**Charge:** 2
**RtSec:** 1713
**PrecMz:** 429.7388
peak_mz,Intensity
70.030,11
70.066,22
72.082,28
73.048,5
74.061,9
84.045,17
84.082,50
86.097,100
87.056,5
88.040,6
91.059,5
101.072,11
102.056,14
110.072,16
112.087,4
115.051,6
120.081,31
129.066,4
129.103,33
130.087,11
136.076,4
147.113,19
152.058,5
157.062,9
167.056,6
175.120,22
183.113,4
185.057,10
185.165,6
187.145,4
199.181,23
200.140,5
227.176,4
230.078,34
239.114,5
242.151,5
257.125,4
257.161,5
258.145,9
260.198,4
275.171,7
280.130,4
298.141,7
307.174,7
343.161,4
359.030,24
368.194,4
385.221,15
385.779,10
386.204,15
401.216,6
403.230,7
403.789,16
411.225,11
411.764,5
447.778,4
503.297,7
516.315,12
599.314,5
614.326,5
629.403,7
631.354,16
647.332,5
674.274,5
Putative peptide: NN[+0.9840]LIQQK [60%]; N[+0.9840]NLIQQK [40%]
Explained peaks (best match): [(84.045, "imm. Q-NH3"), (84.082, "imm. K-NH3"), (86.097, "imm. L/I"), (87.056, "a1"), (101.072, "imm. Q"), (129.103, "y1-H2O"), (130.087, "y1-NH3"), (147.113, "y1"), (230.078, "b2"), (257.161, "y2-H2O"), (258.145, "y2-NH3"), (275.171, "y2"), (343.161, "b3"), (385.221, "y3-H2O"), (386.204, "y3-NH3"), (403.230, "y3"), (516.315, "y4"), (629.403, "y5")]

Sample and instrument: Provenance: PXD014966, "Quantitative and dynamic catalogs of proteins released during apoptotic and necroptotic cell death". The sample was sourced from Homo sapiens. The study maps proteins released by human myeloid cells undergoing TNF-induced apoptosis or necroptosis using label-free proteomics in time-course experiments. These runs are total proteomes of cells treated with vehicle, a caspase inhibitor, or TNF plus a SMAC mimetic for 1 to 7 hours. Proteolysis was carried out with trypsin. Precursors were fragmented using HCD.